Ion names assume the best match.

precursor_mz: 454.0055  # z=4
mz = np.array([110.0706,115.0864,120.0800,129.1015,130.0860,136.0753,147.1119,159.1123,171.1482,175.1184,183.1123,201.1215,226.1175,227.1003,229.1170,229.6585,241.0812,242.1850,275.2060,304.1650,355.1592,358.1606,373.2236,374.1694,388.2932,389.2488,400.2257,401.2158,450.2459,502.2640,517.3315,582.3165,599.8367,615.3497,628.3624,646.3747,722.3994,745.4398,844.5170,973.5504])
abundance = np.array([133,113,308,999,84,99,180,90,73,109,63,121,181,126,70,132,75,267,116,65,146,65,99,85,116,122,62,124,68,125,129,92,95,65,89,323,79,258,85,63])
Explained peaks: 147.1119: y1, 275.2060: y2, 388.2932: y3, 517.3315: y4, 646.3747: y5, 745.4398: y6, 373.2236: y6(2+), 844.5170: y7, 973.5504: y8, 599.8367: y10(2+), 400.2257: y10(3+), 242.1850: b2, 389.2488: b3, 615.3497: b5, 129.1015: y1-H2O, 130.0860: y1-NH3, 628.3624: y5-H2O, 201.1215: EV-CO internal, 226.1175: PQ internal, 227.1003: PE internal, 229.1170: EV internal, 355.1592: EPQ internal, 358.1606: VEE internal, 374.1694: FPE internal, 502.2640: KFPE internal, 120.0800: imm(F)
Proposed sequence: LKFPEPQEVVEELKK [99%]
Elemental formula: C84H137N19O25
Calculated mass: 1812.0033 Da
Mass error: -5.7 ppm
Cleavages seen: 11 of 14
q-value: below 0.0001
Protein match: Selenoprotein H (SELENOH, Q8IZQ5)
Species: Homo sapiens
Order not fixed by the main ion series: L1-K2, P4-E5, P6-Q7

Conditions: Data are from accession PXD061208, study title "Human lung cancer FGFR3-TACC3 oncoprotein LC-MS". Biological source: Homo sapiens. The sample: strain: A549; material: cell lysate immunoprecipitate; extract: anti-FLAG immunoprecipitation. The proteins had been digested by trypsin. Instrument and fragmentation method: Orbitrap Exploris 480, HCD.